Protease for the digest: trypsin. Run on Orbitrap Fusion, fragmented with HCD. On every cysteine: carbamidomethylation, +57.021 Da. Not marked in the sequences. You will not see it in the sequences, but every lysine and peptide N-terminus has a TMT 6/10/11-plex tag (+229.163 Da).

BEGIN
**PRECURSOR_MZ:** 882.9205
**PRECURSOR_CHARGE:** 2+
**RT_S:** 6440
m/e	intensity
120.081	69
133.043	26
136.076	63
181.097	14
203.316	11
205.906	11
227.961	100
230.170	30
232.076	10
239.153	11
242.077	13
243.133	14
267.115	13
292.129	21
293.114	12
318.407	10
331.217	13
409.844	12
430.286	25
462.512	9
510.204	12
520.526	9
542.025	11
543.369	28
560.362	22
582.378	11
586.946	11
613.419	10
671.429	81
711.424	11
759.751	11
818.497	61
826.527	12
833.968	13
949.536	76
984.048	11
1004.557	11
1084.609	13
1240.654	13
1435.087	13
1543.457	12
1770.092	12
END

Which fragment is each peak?
331.22 → b1 +T
430.29 → b2 +V
543.37 → b3 +I
671.43 → b4 +Q
818.50 → b5 +F
949.54 → b6 +M
1240.65 → b8 +YQ
232.08 → internal AC
292.13 → internal YQ
120.08 → immonium F
133.04 → immonium C(cam)
136.08 → immonium Y
230.17 → tag ion

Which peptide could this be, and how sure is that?
TVIQFMYQMACSG
Conf.: 99%